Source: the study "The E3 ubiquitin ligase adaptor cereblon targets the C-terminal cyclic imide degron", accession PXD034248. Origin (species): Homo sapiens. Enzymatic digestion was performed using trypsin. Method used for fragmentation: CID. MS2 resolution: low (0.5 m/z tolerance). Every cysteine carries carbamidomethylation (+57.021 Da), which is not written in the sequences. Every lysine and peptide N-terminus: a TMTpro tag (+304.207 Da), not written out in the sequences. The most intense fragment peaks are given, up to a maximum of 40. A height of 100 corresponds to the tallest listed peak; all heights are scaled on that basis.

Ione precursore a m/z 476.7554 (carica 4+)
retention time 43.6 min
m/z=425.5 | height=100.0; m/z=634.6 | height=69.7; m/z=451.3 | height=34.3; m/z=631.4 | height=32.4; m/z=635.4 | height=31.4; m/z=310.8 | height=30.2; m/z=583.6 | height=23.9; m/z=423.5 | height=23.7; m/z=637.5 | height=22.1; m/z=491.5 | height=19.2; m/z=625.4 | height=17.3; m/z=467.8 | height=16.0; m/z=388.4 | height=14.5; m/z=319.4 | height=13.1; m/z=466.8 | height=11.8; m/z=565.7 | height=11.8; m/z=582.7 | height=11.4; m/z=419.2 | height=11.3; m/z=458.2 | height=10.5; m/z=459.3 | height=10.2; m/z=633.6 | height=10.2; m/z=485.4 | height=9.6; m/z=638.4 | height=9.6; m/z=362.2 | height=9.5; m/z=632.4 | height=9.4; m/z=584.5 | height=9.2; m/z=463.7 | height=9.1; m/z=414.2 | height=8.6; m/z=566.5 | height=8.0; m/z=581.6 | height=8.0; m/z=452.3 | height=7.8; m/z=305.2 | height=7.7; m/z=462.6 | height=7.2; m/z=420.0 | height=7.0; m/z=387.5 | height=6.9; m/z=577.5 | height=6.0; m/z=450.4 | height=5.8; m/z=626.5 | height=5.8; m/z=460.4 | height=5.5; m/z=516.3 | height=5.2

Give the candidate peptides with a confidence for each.
GPGDGGNRDHWK (confidence 0.95)

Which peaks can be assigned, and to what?
451.3 y1
637.5 y2
319.4 y2^2+
425.5 y8^3+
362.2 b1
516.3 b3
631.4 b4
634.6 b10^2+
452.3 y1 isotope
632.4 b4 isotope
638.4 y2 isotope

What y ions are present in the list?
y1, y2 and y8.

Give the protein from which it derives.
Eukaryotic translation initiation factor 4B (EIF4B, P23588), residues 546 to 557.